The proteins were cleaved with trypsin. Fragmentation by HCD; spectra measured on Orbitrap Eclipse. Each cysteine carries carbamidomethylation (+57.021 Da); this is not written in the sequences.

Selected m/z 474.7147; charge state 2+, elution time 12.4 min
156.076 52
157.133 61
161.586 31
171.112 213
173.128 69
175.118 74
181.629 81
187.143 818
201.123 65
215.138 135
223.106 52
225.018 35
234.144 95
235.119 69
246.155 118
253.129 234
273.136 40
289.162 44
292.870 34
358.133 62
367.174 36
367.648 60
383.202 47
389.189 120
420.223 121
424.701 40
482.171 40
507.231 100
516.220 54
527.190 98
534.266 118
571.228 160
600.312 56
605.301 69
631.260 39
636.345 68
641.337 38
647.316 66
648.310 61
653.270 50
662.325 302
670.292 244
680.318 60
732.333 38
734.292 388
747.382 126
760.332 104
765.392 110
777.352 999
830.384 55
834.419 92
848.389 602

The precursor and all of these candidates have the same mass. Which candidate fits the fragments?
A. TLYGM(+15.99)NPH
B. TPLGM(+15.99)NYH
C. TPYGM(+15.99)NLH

A = TLYGM(+15.99)NPH. Ion matches (b and y): 7 for A, 1 for B and 2 for C.

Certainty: 99%
Fragment assignments:
156.076	y1
187.143	a2
215.138	b2
235.119	y2-H2O
253.129	y2
367.174	y3
367.648	y6^2
482.171	internal YGM(+15.99)N
507.231	y5-CH4SO
571.228	y5
670.292	y6-CH4SO
734.292	y6